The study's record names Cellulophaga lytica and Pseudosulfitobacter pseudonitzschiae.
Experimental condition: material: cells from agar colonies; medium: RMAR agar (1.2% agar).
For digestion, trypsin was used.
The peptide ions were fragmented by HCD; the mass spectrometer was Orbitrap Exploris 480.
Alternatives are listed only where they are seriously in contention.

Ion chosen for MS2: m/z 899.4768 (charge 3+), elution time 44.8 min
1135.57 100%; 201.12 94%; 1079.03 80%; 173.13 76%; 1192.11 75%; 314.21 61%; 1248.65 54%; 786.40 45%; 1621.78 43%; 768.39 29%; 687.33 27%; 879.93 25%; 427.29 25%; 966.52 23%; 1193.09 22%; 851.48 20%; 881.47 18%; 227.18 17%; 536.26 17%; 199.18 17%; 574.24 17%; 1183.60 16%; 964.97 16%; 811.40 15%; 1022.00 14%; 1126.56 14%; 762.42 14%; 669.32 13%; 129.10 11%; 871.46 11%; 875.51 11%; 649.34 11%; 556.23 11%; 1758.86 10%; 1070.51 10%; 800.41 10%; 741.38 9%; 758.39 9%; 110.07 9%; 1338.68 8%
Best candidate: TVILINNGIHPGESDGIDATMLLFR, 90%
Monoisotopic mass: 2695.4003 Da | Mass error: +3.1 ppm | Share of listed intensity explained: 76% | Cleavages seen: 11 of 24 | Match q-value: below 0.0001 | Protein's organism: Cellulophaga lytica | Observed mass: 2695.409 Da | Order not fixed by the main ion series: T1-V2, G8-I9, P11-E13, S14-I17, A19-R25
Labelled peaks: 851.48 (y7); 966.52 (y8); 1338.68 (y12); 1621.78 (y15); 811.40 (y15++); 1758.86 (y16); 879.93 (y16++); 964.97 (y18++); 1022.00 (y19++); 1079.03 (y20++); 1135.57 (y21++); 1192.11 (y22++); 1248.65 (y23++); 201.12 (b2); 314.21 (b3); 427.29 (b4); 762.42 (y6-H2O); 1070.51 (y20-NH3++); 1126.56 (y21-H2O++); 1183.60 (y22-NH3++); 800.41 (b16-H2O++); 173.13 (a2); 199.18 (internal IL-CO); 227.18 (internal IL); 110.07 (Imm-H)